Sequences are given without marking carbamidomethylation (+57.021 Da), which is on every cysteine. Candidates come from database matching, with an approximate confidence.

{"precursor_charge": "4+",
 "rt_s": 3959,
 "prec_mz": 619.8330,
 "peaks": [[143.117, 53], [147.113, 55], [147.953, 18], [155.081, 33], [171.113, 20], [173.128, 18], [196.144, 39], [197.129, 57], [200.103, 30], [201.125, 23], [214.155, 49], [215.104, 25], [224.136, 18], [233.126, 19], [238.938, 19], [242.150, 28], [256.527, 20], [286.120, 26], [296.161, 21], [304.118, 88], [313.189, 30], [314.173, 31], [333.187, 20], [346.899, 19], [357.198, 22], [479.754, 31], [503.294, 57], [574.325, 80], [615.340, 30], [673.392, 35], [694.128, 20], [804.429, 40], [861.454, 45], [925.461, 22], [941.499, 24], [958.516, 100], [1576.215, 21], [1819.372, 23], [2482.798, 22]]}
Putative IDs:
- QLAQIGDRLEGSIHPGMVAGLASR - strong, 90%
Formula: C105H178N34O33S
Calculated monoisotopic mass: 2475.3016 Da
Share of listed intensity explained: 58%
Backbone bonds with an ion: 9 of 23
Peaks accounted for: 143.12 (int(IG-CO)), 155.08 (int(PG)), 171.11 (int(IG)), 200.10 (int(AQ)), 214.16 (a2+), 224.14 (b2-H2O+), 242.15 (b2+), 286.12 (int(PGM)), 296.16 (b3-NH3+), 313.19 (b3+), 333.19 (y3+), 479.75 (y10++), 503.29 (y5+), 574.33 (y6+), 615.34 (parent-H2O++++), 673.39 (y7+), 804.43 (y8+), 861.45 (y9+), 941.50 (y10-NH3+), 958.52 (y10+)

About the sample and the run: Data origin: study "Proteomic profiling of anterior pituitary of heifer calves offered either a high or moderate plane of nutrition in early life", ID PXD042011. The sample was prepared from Bos taurus. Experimental condition: material: anterior pituitary; time: 21 weeks of age. The digesting enzyme was trypsin. Fragmentation was carried out by HCD, with Q Exactive HF as the instrument.